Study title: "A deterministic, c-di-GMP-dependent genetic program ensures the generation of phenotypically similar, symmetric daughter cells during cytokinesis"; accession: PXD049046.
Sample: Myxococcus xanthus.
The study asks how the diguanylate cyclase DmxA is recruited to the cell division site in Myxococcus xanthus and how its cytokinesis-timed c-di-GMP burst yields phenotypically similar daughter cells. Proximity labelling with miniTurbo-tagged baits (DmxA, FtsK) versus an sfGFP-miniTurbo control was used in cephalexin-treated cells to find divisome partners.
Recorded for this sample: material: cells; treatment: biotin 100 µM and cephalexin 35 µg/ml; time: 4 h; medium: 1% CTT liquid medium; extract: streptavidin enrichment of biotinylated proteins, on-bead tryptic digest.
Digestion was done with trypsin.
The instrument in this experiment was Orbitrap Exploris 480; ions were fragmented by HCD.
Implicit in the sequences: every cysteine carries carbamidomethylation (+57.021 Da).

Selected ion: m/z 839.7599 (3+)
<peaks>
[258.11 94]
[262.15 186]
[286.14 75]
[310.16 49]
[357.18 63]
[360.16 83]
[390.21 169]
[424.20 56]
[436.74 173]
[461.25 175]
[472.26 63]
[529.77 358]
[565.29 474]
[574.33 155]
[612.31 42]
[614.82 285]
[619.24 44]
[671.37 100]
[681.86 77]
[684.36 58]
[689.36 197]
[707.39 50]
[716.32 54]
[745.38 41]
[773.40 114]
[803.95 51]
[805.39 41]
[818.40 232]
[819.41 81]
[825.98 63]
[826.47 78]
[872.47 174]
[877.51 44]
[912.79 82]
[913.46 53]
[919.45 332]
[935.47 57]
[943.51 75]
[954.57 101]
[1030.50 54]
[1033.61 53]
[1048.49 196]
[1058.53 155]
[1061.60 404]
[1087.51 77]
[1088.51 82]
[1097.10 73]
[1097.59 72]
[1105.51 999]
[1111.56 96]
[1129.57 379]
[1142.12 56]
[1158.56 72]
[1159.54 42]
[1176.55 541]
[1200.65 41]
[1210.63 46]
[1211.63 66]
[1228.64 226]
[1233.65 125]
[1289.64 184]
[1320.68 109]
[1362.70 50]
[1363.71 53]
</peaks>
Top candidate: FLSK[Biotin]AVADAVIAGETEDLAQSR, 0.30
Observed mass: 2516.258 Da
Fragment matches: y10 = 1105.51; y11 = 1176.55; b9(2+) = 565.29; b9 = 1129.57; b8(2+) = 529.77; y8 = 919.45; b10(2+) = 614.82; y7 = 818.40; b10 = 1228.64; y6 = 689.36; y9 = 1048.49; y2 = 262.15; y12 = 1289.64; y4 = 461.25; b6 = 872.47; b6(2+) = 436.74; y3 = 390.21; b8 = 1058.53; y5 = 574.33; b5 = 773.40; b11(2+) = 671.37; b9-H2O = 1111.56; int. ADA = 258.11; y10-H2O 13C = 1088.51; y10-H2O = 1087.51; b7 = 943.51; int. VAD = 286.14; b10-H2O 13C = 1211.63; int. AVAD = 357.18; b7(2+) = 472.26; b4-H2O = 684.36; b10-H2O = 1210.63; a10 = 1200.65